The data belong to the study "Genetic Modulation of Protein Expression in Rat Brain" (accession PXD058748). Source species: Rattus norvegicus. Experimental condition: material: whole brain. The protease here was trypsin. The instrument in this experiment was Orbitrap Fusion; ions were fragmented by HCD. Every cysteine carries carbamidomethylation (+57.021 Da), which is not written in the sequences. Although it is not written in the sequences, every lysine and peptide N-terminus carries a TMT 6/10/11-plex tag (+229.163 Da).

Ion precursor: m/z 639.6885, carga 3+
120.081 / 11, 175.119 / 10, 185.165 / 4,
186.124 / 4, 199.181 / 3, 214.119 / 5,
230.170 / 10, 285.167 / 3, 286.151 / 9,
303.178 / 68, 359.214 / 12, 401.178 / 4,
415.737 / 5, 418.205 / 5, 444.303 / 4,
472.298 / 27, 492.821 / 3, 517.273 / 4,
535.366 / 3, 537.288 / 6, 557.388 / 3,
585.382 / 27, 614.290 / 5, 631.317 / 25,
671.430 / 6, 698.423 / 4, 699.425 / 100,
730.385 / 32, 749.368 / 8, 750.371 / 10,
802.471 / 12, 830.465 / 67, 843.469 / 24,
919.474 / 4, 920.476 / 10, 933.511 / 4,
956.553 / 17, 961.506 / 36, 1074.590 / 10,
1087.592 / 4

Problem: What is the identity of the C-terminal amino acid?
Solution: It is arginine (R).

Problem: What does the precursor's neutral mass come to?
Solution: A neutral mass of 1916.044 Da follows from (m/z − 1.00728) × 3.

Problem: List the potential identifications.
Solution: ELINMMLLVNVDQR 0.99

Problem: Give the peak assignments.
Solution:
- 175.12: y1
- 186.12: internal VN-CO
- 214.12: internal VN
- 230.17: tag ion
- 285.17: y2-H2O
- 286.15: y2-NH3
- 303.18: y2
- 359.21: b1
- 401.18: y3-NH3
- 418.21: y3
- 444.30: a2
- 472.30: b2
- 517.27: y4
- 557.39: a3
- 585.38: b3
- 614.29: y5-NH3
- 631.32: y5
- 671.43: a4
- 699.43: b4
- 730.39: y6
- 802.47: a5
- 830.47: b5
- 843.47: y7
- 933.51: a6
- 956.55: y8
- 961.51: b6
- 1074.59: b7
- 1087.59: y9

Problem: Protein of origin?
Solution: Serine/threonine-protein kinase DCLK1 (Dclk1, O08875), residues 315 to 328; the same sequence is also encoded elsewhere (other genes: 1).

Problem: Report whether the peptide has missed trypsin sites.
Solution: None present.

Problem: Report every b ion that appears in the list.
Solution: b1, b2, b3, b4, b5, b6 and b7.

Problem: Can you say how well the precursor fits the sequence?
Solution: The theoretical m/z is 639.6882, which gives an error of +0.5 ppm.